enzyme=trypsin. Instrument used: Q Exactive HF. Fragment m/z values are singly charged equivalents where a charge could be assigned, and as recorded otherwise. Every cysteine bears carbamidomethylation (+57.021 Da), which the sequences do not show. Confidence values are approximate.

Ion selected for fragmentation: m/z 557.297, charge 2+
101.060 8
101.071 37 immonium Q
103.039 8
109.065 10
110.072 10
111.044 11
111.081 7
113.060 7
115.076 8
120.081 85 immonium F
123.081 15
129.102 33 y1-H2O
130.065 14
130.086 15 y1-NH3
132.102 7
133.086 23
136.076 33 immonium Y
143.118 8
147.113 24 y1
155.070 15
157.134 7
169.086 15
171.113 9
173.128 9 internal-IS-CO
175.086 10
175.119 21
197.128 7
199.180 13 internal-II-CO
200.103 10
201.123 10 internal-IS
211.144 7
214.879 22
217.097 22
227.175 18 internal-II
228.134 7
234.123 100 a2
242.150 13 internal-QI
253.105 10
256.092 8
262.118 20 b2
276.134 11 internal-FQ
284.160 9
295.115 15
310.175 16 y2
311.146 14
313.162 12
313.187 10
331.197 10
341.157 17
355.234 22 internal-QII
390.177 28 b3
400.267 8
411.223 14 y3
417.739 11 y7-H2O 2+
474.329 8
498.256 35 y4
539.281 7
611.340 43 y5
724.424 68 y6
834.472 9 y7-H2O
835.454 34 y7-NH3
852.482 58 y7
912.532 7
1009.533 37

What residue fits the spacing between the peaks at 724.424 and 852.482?
With a residue mass of 128.059, glutamine (Q) matches the gap of 128.058.

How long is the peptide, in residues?
9 residues long.

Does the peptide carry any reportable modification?
No, none.

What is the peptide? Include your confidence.
NFQIISTYK
P(correct): 0.90

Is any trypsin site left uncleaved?
No site was missed.

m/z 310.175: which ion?
m/z 310.175 corresponds to y2, i.e. the last 2 residues (YK), charge 1+.

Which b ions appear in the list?
b2 and b3.

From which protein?
Zinc finger CCCH-type antiviral protein 1-like (ZC3HAV1L, Q96H79), residues 234 to 242.